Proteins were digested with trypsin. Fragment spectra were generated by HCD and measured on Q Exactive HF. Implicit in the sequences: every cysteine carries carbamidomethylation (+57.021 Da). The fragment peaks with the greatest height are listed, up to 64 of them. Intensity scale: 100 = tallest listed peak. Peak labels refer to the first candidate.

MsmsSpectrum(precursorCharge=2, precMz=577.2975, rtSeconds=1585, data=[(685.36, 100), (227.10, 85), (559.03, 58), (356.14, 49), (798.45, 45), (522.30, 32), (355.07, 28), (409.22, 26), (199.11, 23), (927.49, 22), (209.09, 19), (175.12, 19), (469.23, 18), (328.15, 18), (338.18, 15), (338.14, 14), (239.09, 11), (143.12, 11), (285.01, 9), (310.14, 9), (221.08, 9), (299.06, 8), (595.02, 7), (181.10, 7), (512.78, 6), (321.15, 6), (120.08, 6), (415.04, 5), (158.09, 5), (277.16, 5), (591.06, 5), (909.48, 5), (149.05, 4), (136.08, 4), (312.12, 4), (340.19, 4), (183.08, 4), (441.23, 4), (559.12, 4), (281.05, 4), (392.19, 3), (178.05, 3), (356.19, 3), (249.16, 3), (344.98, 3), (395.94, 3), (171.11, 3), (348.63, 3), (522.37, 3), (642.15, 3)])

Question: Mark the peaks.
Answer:
y(1) +R	175.12
y(2) +Y	338.18
y(3) +A	409.22
y(4) +L	522.30
y(5) +Y	685.36
y(6) +I	798.45
y(7) +E	927.49
y(8)++ +P	512.78
b(2) +[+27.9949]-TP	227.10
b(3) +E	356.14
b(4) +I	469.23
y(1)-NH3	158.09
y(2)-NH3	321.15
y(3)-NH3	392.19
y(7)-H2O	909.48
b(2)-H2O	209.09
b(3)-H2O	338.14
a(2)	199.11
a(3)	328.15
a(4)	441.23
int. IY-CO	249.16
int. IY	277.16
int. PEI	340.19
imm(Y)	136.08

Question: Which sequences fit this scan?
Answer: [+27.9949]-TPEIYLAYR
Certainty: good

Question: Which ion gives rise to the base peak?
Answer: The peak at m/z 685.36 is y(5): the last 5 residues (YLAYR), charge 1+.

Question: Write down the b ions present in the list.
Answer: b2, b3 and b4.

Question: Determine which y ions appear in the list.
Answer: y1, y2, y3, y4, y5, y6, y7 and y8.

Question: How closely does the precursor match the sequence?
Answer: Theory gives m/z 577.2980; the error is then -0.9 ppm.